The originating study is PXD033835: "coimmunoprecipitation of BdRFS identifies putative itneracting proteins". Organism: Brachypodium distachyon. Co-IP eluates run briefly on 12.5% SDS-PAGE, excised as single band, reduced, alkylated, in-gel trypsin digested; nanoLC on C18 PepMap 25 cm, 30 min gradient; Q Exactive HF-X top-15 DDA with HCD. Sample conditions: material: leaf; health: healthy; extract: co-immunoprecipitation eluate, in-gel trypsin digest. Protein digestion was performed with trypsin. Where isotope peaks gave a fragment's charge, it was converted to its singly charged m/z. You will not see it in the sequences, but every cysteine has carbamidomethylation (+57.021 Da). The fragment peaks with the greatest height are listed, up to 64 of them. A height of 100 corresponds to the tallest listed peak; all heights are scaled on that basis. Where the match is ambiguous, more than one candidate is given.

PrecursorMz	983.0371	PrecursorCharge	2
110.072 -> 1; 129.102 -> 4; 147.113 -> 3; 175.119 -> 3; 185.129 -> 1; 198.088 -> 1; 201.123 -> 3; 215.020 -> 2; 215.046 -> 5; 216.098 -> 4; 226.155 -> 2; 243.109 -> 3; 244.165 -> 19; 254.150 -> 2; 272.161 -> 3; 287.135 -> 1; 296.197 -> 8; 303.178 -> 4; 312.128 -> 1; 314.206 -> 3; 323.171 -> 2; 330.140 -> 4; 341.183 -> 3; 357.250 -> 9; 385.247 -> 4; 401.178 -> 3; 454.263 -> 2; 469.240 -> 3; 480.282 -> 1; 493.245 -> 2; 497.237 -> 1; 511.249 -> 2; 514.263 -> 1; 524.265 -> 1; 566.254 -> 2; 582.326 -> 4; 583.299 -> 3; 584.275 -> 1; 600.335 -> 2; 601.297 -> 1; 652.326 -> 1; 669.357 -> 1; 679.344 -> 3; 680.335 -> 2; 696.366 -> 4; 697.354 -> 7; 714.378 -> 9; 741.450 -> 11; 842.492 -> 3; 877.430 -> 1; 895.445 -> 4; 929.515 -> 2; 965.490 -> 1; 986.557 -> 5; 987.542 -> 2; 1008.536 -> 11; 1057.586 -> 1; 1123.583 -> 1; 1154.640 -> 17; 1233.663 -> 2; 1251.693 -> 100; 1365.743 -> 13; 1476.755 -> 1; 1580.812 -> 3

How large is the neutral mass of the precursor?
The calculation (m/z − 1.00728) × 2 returns 1964.060 Da.

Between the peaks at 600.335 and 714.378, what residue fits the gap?
Delta = 114.043; match: asparagine (N) (residue mass 114.043).

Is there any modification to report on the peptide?
Negative.

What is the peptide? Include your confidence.
LSLASQNPPAGSTPSTVLPK 99%

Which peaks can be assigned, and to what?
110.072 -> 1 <?>; 129.102 -> 4 <y1-H2O>; 147.113 -> 3 <y1>; 175.119 -> 3 <?>; 185.129 -> 1 <int. LA>; 198.088 -> 1 <int. SQ-H2O>; 201.123 -> 3 <b2>; 215.020 -> 2 <?>; 215.046 -> 5 <?>; 216.098 -> 4 <int. SQ>; 226.155 -> 2 <y2-H2O>; 243.109 -> 3 <int. QN>; 244.165 -> 19 <y2>; 254.150 -> 2 <int. SLA-H2O>; 272.161 -> 3 <int. SLA>; 287.135 -> 1 <int. ASQ>; 296.197 -> 8 <b3-H2O>; 303.178 -> 4 <?>; 312.128 -> 1 <int. SQN-H2O>; 314.206 -> 3 <b3>; 323.171 -> 2 <int. PPAG>; 330.140 -> 4 <int. SQN>; 341.183 -> 3 <?>; 357.250 -> 9 <y3>; 385.247 -> 4 <b4>; 401.178 -> 3 <int. ASQN>; 454.263 -> 2 <b5-H2O>; 469.240 -> 3 <?>; 480.282 -> 1 <?>; 493.245 -> 2 <?>; 497.237 -> 1 <?>; 511.249 -> 2 <int. PPAGST>; 514.263 -> 1 <?>; 524.265 -> 1 <?>; 566.254 -> 2 <?>; 582.326 -> 4 <b6-H2O>; 583.299 -> 3 <?>; 584.275 -> 1 <?>; 600.335 -> 2 <b6>; 601.297 -> 1 <?>; 652.326 -> 1 <?>; 669.357 -> 1 <?>; 679.344 -> 3 <?>; 680.335 -> 2 <?>; 696.366 -> 4 <b7-H2O>; 697.354 -> 7 <b7-NH3>; 714.378 -> 9 <b7>; 741.450 -> 11 <y7>; 842.492 -> 3 <y8>; 877.430 -> 1 <?>; 895.445 -> 4 <?>; 929.515 -> 2 <?>; 965.490 -> 1 <?>; 986.557 -> 5 <y10>; 987.542 -> 2 <?>; 1008.536 -> 11 <?>; 1057.586 -> 1 <y11>; 1123.583 -> 1 <b12>; 1154.640 -> 17 <y12>; 1233.663 -> 2 <?>; 1251.693 -> 100 <y13>; 1365.743 -> 13 <y14>; 1476.755 -> 1 <y15-NH3>; 1580.812 -> 3 <y16>

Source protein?
RRM domain-containing protein (LOC100839550, I1H3N2), residues 298 to 317.